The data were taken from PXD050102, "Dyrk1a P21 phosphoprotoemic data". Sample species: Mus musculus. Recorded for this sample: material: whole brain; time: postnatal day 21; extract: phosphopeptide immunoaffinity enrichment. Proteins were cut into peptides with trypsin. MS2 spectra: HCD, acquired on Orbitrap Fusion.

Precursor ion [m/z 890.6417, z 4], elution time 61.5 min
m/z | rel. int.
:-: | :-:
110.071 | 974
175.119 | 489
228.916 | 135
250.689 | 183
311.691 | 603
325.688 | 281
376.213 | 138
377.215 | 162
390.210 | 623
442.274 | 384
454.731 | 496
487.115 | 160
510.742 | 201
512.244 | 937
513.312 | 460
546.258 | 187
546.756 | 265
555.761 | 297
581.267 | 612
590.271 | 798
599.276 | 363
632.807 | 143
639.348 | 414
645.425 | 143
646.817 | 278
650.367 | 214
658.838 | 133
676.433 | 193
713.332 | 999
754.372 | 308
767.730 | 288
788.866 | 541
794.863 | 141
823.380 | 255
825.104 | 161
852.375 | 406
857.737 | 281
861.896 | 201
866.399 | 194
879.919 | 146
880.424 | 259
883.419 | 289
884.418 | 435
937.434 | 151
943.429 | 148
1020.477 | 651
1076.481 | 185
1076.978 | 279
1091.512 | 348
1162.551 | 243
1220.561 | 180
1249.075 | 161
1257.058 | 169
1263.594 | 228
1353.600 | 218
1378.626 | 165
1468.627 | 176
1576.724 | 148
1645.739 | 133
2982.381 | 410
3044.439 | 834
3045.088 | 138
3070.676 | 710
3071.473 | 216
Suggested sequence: (+304.21)-HAHEEDSSIDYDLS(+79.97)PTDTAAHEDYVTTR, probability 99%
PTMs: a TMTpro tag on the N-terminus and phosphorylation on S14
Precursor error: -0.2 ppm
Share of listed intensity explained: 66%
Backbone bonds with an ion: 22 of 27
Protein's organism: Mus musculus
Observed mass: 3558.538 Da
Residues the ladder does not order: I9-D10, L13-S14, P15-T16, Y24-V25
Fragment annotation: 110.071: H immonium, 175.119: y1, 325.688: b3^2, 377.215: y3, 390.210: b4^2, 442.274: b1, 454.731: b5^2, 510.742: y8^2, 512.244: b6^2, 513.312: b2, 546.258: y9^2, 546.756: b7-18^2, 555.761: b7^2, 590.271: b8-18^2, 599.276: b8^2, 639.348: y5, 646.817: b9-18^2, 650.367: b3, 713.332: b10^2, 754.372: y6, 788.866: y14^2, 794.863: b11^2, 823.380: y15-98^2, 852.375: b12^2, 879.919: y16-98^2, 880.424: y16-98^2 isotope, 883.419: y7, 937.434: y17-98^2, 943.429: b14-98^2, 1020.477: y8, 1076.481: y19-98^2, 1076.978: y19-98^2 isotope, 1091.512: y9, 1162.551: y10, 1263.594: y11, 1378.626: y12, 1576.724: y14, 1645.739: y15-98